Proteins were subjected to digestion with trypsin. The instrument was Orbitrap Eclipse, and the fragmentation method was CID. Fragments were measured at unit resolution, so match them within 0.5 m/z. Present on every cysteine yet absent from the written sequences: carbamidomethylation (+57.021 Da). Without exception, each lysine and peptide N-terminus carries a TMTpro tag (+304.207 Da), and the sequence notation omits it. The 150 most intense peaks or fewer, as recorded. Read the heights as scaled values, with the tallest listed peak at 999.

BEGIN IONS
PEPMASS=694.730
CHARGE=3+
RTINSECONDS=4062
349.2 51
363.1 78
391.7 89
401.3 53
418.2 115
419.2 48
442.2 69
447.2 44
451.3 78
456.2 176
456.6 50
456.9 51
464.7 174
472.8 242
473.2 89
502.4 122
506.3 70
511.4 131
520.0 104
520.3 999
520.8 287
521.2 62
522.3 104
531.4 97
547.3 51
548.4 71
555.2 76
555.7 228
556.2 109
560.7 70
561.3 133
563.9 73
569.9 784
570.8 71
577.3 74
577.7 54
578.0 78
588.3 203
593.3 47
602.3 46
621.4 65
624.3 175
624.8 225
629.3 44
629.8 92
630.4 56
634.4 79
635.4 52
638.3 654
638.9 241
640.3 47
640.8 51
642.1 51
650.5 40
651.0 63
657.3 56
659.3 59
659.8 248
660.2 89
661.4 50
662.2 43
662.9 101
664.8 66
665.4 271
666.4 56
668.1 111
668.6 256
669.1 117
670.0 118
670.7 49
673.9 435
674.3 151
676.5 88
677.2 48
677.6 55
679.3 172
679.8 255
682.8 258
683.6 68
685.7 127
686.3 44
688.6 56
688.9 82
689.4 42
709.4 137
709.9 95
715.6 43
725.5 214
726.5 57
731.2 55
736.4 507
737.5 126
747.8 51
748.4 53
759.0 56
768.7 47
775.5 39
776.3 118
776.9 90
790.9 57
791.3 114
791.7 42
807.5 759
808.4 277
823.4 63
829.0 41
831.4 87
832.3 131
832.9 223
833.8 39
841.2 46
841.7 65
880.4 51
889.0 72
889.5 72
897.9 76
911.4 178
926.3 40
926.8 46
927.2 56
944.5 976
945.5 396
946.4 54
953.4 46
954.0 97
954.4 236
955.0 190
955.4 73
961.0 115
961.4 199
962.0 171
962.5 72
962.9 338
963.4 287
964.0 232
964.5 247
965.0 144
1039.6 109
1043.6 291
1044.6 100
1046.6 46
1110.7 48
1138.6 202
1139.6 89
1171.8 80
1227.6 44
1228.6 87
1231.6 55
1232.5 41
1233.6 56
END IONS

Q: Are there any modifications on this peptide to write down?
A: No, none.

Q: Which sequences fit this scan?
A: LLGHGEQVHAAYTLIR (confidence 99%)

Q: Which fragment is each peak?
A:
m/z 401.3: y_3+
m/z 502.4: y_4+
m/z 665.4: y_5+
m/z 736.4: y_6+
m/z 807.5: y_7+
m/z 944.5: y_8+
m/z 472.8: y_8++
m/z 1043.6: y_9+
m/z 522.3: y_9++
m/z 679.8: y_12++
m/z 776.3: y_14++
m/z 418.2: b_1+
m/z 531.4: b_2+
m/z 588.3: b_3+
m/z 725.5: b_4+
m/z 391.7: b_5++
m/z 911.4: b_6+
m/z 1039.6: b_7+
m/z 520.3: b_7++
m/z 1138.6: b_8+
m/z 569.9: b_8++
m/z 638.3: b_9++
m/z 673.9: b_10++
m/z 709.4: b_11++
m/z 954.4: b_15++
m/z 688.9: prec-H2O+++
m/z 666.4: y_5+ M+1
m/z 726.5: b_4+ M+1
m/z 737.5: y_6+ M+1
m/z 808.4: y_7+ M+1
m/z 945.5: y_8+ M+1
m/z 1044.6: y_9+ M+1
m/z 1139.6: b_8+ M+1